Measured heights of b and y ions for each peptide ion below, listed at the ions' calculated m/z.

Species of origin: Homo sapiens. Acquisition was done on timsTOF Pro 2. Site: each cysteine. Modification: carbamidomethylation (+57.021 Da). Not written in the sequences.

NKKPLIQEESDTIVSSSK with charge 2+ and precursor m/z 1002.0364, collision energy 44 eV
m/z 321.177 (I 19) [y3], m/z 371.240 (I 95) [b3], m/z 507.277 (I 57) [y5], m/z 581.377 (I 49) [b5], m/z 721.409 (I 45) [y7], m/z 822.520 (I 83) [b7], m/z 1080.605 (I 100) [b9]

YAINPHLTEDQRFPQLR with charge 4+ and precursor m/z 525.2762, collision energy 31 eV
m/z 472.775 (I 100) [y7^2], m/z 513.314 (I 51) [y4], m/z 530.288 (I 55) [y8^2], m/z 559.287 (I 30) [b5], m/z 594.810 (I 37) [y9^2], m/z 645.333 (I 27) [y10^2], m/z 660.383 (I 41) [y5], m/z 701.875 (I 66) [y11^2],
m/z 770.405 (I 39) [y12^2], m/z 818.931 (I 27) [y13^2], m/z 875.953 (I 74) [y14^2], m/z 932.495 (I 45) [y15^2]

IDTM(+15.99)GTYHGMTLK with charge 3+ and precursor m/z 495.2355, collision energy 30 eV
m/z 425.218 (I 68) [y7^2], m/z 492.285 (I 39) [y4], m/z 504.253 (I 81) [y9^2], m/z 549.307 (I 100) [y5], m/z 628.294 (I 66) [y11^2], m/z 685.808 (I 67) [y12^2], m/z 686.365 (I 66) [y6], m/z 849.429 (I 56) [y7],
m/z 950.476 (I 50) [y8], m/z 1007.498 (I 42) [y9], m/z 1224.502 (I 51) [b11]

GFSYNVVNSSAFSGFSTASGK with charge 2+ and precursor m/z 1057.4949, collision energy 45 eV
m/z 291.166 (I 86) [y3], m/z 362.203 (I 75) [y4], m/z 463.251 (I 81) [y5], m/z 550.283 (I 98) [y6], m/z 569.235 (I 55) [b5], m/z 668.304 (I 95) [b6], m/z 697.352 (I 100) [y7], m/z 754.373 (I 56) [y8],
m/z 767.372 (I 56) [b7], m/z 1564.707 (I 29) [b15]

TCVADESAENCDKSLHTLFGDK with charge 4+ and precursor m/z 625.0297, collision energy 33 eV
m/z 262.086 (I 70) [b2], m/z 262.140 (I 40) [y2], m/z 319.161 (I 65) [y3], m/z 361.154 (I 51) [b3], m/z 409.214 (I 55) [y7^2], m/z 432.191 (I 54) [b4], m/z 466.230 (I 88) [y4], m/z 509.272 (I 52) [y9^2],
m/z 547.218 (I 29) [b5], m/z 579.314 (I 100) [y5], m/z 630.833 (I 48) [y11^2], m/z 676.261 (I 38) [b6], m/z 680.361 (I 18) [y6], m/z 710.848 (I 44) [y12^2], m/z 763.293 (I 24) [b7], m/z 767.870 (I 42) [y13^2],
m/z 817.420 (I 26) [y7], m/z 832.391 (I 69) [y14^2], m/z 834.330 (I 37) [b8], m/z 867.909 (I 44) [y15^2], m/z 911.425 (I 48) [y16^2], m/z 930.504 (I 43) [y8], m/z 963.372 (I 34) [b9], m/z 975.947 (I 43) [y17^2],
m/z 1017.536 (I 30) [y9], m/z 1033.460 (I 91) [y18^2], m/z 1068.979 (I 48) [y19^2]

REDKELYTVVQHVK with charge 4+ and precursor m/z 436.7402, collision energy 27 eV
m/z 329.661 (I 56) [b5^2], m/z 355.221 (I 48) [y6^2], m/z 383.240 (I 34) [y3], m/z 386.203 (I 47) [b6^2], m/z 401.178 (I 67) [b3], m/z 467.735 (I 57) [b7^2], m/z 487.277 (I 56) [y8^2], m/z 511.299 (I 42) [y4],
m/z 518.259 (I 50) [b8^2], m/z 529.273 (I 43) [b4], m/z 543.819 (I 39) [y9^2], m/z 567.793 (I 9) [b9^2], m/z 608.340 (I 48) [y10^2], m/z 610.367 (I 100) [y5], m/z 617.327 (I 34) [b10^2], m/z 658.315 (I 77) [b5],
m/z 709.436 (I 31) [y6], m/z 771.400 (I 34) [b6], m/z 810.483 (I 18) [y7], m/z 973.547 (I 25) [y8], m/z 1035.510 (I 34) [b8]

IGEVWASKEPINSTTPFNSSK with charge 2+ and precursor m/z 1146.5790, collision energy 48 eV
m/z 585.303 (I 70) [b5], m/z 679.341 (I 100) [y6], m/z 780.389 (I 55) [y7], m/z 871.467 (I 51) [b8], m/z 1000.510 (I 40) [b9], m/z 1613.817 (I 51) [b15]

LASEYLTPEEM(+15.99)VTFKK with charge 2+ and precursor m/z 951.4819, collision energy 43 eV
m/z 272.160 (I 100) [b3], m/z 422.276 (I 77) [y3], m/z 523.324 (I 70) [y4], m/z 564.266 (I 34) [b5], m/z 622.392 (I 59) [y5], m/z 677.350 (I 51) [b6], m/z 769.428 (I 46) [y6], m/z 778.398 (I 53) [b7],
m/z 875.451 (I 51) [b8], m/z 898.470 (I 43) [y7], m/z 1027.513 (I 35) [y8], m/z 1124.566 (I 55) [y9], m/z 1225.613 (I 57) [y10], m/z 1338.697 (I 17) [y11], m/z 1501.761 (I 26) [y12]

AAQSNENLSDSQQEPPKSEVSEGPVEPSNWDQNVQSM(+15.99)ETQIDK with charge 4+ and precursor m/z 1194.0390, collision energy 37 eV
m/z 262.140 (I 84) [y2], m/z 375.224 (I 100) [y3], m/z 601.258 (I 94) [b6], m/z 654.809 (I 96) [y11^2], m/z 828.385 (I 67) [b8], m/z 967.440 (I 92) [y8], m/z 1082.976 (I 84) [y18^2], m/z 1194.567 (I 100) [y10],
m/z 1308.610 (I 52) [y11]